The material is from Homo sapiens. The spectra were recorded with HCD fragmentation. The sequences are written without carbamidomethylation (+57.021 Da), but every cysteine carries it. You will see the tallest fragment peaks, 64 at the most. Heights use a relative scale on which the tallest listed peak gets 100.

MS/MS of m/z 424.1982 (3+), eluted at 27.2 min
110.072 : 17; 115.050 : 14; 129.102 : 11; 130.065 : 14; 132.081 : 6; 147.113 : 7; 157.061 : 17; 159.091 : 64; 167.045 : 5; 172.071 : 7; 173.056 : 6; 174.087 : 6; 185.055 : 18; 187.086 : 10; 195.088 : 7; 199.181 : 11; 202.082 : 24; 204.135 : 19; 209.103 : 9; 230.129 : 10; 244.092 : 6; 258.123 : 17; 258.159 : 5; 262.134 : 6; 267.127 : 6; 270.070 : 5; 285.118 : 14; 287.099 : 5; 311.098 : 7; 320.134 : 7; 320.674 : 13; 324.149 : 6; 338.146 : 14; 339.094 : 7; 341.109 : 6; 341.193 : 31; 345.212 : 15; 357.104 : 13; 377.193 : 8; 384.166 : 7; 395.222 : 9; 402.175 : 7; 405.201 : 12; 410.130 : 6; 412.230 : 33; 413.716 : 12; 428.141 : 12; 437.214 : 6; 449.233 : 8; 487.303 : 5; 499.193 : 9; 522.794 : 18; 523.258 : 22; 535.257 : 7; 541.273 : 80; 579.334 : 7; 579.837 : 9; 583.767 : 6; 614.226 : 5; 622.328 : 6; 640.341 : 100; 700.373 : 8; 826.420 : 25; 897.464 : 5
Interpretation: SNGDAWVEAHGK - 99%
PTMs: none
Precursor error: -0.8 ppm
Cleavages seen: 9 of 11
Stretches of unproven order: S1-N2, G3-D4
Identified fragments:
110.072 : 17 immonium H; 115.050 : 14 unknown; 129.102 : 11 y1-H2O+; 130.065 : 14 unknown; 132.081 : 6 unknown; 147.113 : 7 y1+; 157.061 : 17 unknown; 159.091 : 64 immonium W; 167.045 : 5 unknown; 172.071 : 7 internal NG; 173.056 : 6 internal GD; 174.087 : 6 a2+; 185.055 : 18 b2-NH3+; 187.086 : 10 unknown; 195.088 : 7 internal HG; 199.181 : 11 unknown; 202.082 : 24 b2+; 204.135 : 19 y2+; 209.103 : 9 internal AH; 230.129 : 10 internal AW-CO; 244.092 : 6 internal GDA; 258.123 : 17 internal AW; 258.159 : 5 unknown; 262.134 : 6 y5-H2O++; 267.127 : 6 unknown; 270.070 : 5 unknown; 285.118 : 14 unknown; 287.099 : 5 internal NGD; 311.098 : 7 unknown; 320.134 : 7 internal EAH-H2O; 320.674 : 13 y6++; 324.149 : 6 unknown; 338.146 : 14 internal EAH; 339.094 : 7 unknown; 341.109 : 6 unknown; 341.193 : 31 y3+; 345.212 : 15 unknown; 357.104 : 13 b4-NH3+; 377.193 : 8 unknown; 384.166 : 7 unknown; 395.222 : 9 unknown; 402.175 : 7 unknown; 405.201 : 12 y7-NH3++; 410.130 : 6 unknown; 412.230 : 33 y4+; 413.716 : 12 y7++; 428.141 : 12 b5-NH3+; 437.214 : 6 internal VEAH; 449.233 : 8 y8++; 487.303 : 5 unknown; 499.193 : 9 unknown; 522.794 : 18 unknown; 523.258 : 22 y5-H2O+; 535.257 : 7 y10++; 541.273 : 80 y5+; 579.334 : 7 unknown; 579.837 : 9 unknown; 583.767 : 6 y11-NH3++; 614.226 : 5 b6-NH3+; 622.328 : 6 y6-H2O+; 640.341 : 100 y6+; 700.373 : 8 unknown; 826.420 : 25 y7+; 897.464 : 5 y8+